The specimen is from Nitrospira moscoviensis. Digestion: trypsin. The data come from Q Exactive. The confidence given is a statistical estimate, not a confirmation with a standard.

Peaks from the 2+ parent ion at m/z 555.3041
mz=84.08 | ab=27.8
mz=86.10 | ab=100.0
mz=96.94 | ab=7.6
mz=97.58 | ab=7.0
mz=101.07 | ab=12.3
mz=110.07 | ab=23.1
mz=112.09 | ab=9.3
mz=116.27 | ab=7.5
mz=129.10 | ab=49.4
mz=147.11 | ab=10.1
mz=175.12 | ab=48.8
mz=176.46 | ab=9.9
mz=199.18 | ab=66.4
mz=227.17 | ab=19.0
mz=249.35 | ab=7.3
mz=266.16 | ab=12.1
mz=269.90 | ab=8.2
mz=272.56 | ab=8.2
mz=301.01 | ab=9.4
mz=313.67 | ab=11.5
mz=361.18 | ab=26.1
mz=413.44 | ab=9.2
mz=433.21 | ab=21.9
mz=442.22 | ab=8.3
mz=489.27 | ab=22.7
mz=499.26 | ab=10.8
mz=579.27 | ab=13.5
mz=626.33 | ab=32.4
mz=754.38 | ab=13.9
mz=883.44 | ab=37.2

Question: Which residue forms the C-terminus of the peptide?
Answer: R = arginine.

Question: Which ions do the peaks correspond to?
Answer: 84.08 [imm. K-NH3] | 86.10 [imm. L/I] | 101.07 [imm. Q] | 110.07 [imm. H] | 112.09 [imm. R-NH3] | 175.12 [y1] | 199.18 [a2] | 227.17 [b2] | 266.16 [int HK] | 313.67 [y5²⁺] | 361.18 [y3] | 433.21 [y7-H2O²⁺] | 442.22 [y7²⁺] | 489.27 [y4] | 626.33 [y5] | 754.38 [y6] | 883.44 [y7]

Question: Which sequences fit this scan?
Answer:
* LIEQHKADR (0.99)

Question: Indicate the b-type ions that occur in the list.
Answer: b2.

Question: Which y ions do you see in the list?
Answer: y1, y3, y4, y5, y6 and y7.